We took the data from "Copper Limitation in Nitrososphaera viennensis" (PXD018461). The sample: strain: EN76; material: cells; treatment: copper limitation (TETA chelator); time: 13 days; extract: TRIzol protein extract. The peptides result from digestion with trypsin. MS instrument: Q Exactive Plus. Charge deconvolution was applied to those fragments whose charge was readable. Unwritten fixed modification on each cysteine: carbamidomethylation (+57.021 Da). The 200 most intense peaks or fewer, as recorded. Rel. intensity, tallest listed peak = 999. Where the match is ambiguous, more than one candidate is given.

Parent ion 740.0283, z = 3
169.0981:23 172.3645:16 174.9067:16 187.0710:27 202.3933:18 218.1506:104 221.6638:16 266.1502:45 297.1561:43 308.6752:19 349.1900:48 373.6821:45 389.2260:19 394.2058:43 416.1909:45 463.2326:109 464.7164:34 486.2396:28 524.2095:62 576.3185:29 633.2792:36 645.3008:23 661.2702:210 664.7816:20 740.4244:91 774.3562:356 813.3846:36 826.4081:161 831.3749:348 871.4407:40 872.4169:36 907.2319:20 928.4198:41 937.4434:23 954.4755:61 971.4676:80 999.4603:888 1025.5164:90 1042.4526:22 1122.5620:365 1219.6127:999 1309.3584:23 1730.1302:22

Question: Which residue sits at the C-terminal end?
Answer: It is lysine (K).

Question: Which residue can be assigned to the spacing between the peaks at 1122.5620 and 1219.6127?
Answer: The difference is 97.0507, which corresponds to proline (P), residue mass 97.0528.

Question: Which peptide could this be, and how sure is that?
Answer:
- ADEAHHIGPAPPAQSYLNMAK [99%]

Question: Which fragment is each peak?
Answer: 218.1506 is y2, 349.1900 is y3, 463.2326 is y4, 576.3185 is y5, 826.4081 is y7, 954.4755 is y8, 1025.5164 is y9, 1122.5620 is y10, 1219.6127 is y11, 187.0710 is b2, 524.2095 is b5, 661.2702 is b6, 774.3562 is b7, 831.3749 is b8, 416.1909 is b8++, 928.4198 is b9, 464.7164 is b9++, 999.4603 is b10, 937.4434 is y8-NH3, 971.4676 is a10, 169.0981 is int. PA, 266.1502 is int. PAP, 297.1561 is int. PAQ, 394.2058 is int. PPAQ

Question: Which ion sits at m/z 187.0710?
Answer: The peak at m/z 187.0710 belongs to b2, i.e. the first 2 residues (AD), charge 1+.

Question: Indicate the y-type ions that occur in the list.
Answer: y2, y3, y4, y5, y7, y8, y9, y10 and y11.